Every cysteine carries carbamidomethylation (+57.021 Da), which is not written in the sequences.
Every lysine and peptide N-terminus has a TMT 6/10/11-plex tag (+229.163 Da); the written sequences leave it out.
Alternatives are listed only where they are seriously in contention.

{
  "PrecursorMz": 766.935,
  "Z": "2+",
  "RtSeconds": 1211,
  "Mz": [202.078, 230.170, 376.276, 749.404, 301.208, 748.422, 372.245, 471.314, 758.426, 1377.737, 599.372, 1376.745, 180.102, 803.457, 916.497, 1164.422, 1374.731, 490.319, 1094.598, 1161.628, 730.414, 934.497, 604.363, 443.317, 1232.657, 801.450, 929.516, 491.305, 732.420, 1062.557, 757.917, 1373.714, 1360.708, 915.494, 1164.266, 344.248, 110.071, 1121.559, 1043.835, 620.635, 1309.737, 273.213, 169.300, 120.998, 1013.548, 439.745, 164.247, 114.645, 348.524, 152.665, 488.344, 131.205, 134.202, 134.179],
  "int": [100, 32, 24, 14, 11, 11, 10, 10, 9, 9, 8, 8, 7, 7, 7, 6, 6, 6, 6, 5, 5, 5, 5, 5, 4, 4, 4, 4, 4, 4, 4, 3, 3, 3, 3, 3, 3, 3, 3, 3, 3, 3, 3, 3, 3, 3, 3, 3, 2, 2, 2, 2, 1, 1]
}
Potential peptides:
1. AAVQMAQNNK (confidence 0.99)
Calculated mass: 1531.8546 Da | Bond coverage: 9 of 9 | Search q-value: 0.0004 | Precursor neutral mass: 1531.855 Da | Termini: one end was not made by the enzyme | Order taken from the database: none
Fragment ions:
376.276: y1 +K
490.319: y2 +N
604.363: y3 +N
732.420: y4 +Q
803.457: y5 +A
934.497: y6 +M
1062.557: y7 +Q
1161.628: y8 +V
1232.657: y9 +A
301.208: b1 +A
372.245: b2 +A
471.314: b3 +V
599.372: b4 +Q
730.414: b5 +M
801.450: b6 +A
929.516: b7 +Q
273.213: a1
344.248: a2
443.317: a3
758.426: precursor-NH3++
230.170: whole tag

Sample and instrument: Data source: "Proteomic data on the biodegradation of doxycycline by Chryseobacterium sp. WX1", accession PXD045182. Species: Chryseobacterium sp. P567. The sample: strain: WX1; material: cells; time: 24 h; medium: doxycycline degradation medium. Proteolysis was carried out with trypsin. The instrument was Orbitrap Exploris 480, and the fragmentation method was HCD.